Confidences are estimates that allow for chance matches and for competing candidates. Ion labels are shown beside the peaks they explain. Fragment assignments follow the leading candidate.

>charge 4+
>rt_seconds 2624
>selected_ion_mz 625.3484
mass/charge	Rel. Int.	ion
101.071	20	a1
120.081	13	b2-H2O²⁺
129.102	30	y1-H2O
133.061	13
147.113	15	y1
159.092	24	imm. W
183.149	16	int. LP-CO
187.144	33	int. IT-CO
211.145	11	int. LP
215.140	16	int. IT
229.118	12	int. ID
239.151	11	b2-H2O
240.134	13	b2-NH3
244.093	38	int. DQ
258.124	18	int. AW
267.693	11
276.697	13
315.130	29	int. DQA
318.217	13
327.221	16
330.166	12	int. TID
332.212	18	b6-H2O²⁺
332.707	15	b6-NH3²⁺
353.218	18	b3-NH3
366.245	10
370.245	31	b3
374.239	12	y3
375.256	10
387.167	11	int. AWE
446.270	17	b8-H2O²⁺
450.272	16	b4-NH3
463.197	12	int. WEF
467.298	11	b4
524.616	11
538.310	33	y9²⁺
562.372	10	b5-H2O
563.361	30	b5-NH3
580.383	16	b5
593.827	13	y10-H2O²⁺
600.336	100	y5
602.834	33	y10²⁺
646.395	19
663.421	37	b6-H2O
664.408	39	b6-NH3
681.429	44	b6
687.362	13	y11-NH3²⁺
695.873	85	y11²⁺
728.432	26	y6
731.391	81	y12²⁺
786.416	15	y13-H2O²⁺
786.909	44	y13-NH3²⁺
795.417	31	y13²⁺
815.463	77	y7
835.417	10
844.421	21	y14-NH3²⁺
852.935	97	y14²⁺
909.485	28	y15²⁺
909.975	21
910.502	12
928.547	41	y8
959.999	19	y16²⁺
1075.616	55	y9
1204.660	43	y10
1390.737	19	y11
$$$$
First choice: QKLPITIDQAWEFLSKPENLK
How sure: very high
Modified residues: none
Formula: C116H184N28O33
Calculated mass: 2497.3581 Da
Mass error: +2.6 ppm
Matched intensity: 91%
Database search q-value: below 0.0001
From protein: Cell division inhibitor (Celly_3172, F0REH4)
Position in protein: 10-30
Order taken from the database: Q1-L3, P17-E18, N19-L20

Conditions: Species in the dataset: Cellulophaga lytica and Pseudosulfitobacter pseudonitzschiae. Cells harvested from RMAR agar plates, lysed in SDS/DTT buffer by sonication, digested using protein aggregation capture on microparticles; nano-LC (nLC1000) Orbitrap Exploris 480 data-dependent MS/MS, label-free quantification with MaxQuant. Experimental condition: material: cells from agar colonies; medium: RMAR agar (1.2% agar). The proteins were cleaved with trypsin. Which instrument and fragmentation? Orbitrap Exploris 480 and HCD.